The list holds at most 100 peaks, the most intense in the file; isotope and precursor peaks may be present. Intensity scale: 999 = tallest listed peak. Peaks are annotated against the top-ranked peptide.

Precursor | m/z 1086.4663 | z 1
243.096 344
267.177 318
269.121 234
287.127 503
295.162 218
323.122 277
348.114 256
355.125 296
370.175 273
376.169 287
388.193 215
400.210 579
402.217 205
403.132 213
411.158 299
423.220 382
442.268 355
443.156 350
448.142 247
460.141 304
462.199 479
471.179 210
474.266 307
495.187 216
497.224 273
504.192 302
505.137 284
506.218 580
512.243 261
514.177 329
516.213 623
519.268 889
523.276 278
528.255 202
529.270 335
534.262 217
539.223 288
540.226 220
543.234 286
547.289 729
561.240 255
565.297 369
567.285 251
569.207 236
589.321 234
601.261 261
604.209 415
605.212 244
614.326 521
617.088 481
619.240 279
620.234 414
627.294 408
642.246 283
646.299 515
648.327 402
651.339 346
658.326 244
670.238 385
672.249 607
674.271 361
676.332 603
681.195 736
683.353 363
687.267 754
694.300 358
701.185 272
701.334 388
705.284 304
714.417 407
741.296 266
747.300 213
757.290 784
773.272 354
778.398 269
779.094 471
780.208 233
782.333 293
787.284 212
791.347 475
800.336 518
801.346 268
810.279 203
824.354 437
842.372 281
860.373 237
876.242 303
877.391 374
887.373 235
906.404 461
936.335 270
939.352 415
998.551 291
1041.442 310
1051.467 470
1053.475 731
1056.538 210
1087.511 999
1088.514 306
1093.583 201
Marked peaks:
411.158,y(3) +DNY
687.267,y(5) +FE
800.336,y(6) +L
287.127,b(3) +GTQ
400.210,b(4) +L
547.289,b(5) +F
676.332,b(6) +E
791.347,b(7) +D
670.238,y(5)-NH3
782.333,y(6)-H2O
529.270,b(5)-H2O
658.326,b(6)-H2O
887.373,b(8)-H2O
648.327,a(6)
801.346,y(6) M+1
Call: GTQLFEDNY
P(correct): 0.99
Competing matches: none close
Theoretical neutral mass: 1085.4666 Da | Precursor mass error: -6.9 ppm | Protein match: Receptor tyrosine-protein kinase erbB-2 (ERBB2, P04626) | Order not shown by the fragments: G1-Q3, N8-Y9

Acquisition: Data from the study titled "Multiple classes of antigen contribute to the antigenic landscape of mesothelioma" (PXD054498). The sample was obtained from Homo sapiens. Sample conditions: material: pleural effusion cells; clinical group: epithelioid malignant pleural mesothelioma; extract: HLA class I peptides (W6/32 immunoprecipitation). The samples were not digested with a protease. The instrument in this experiment was Bruker Daltonics timsTOF series.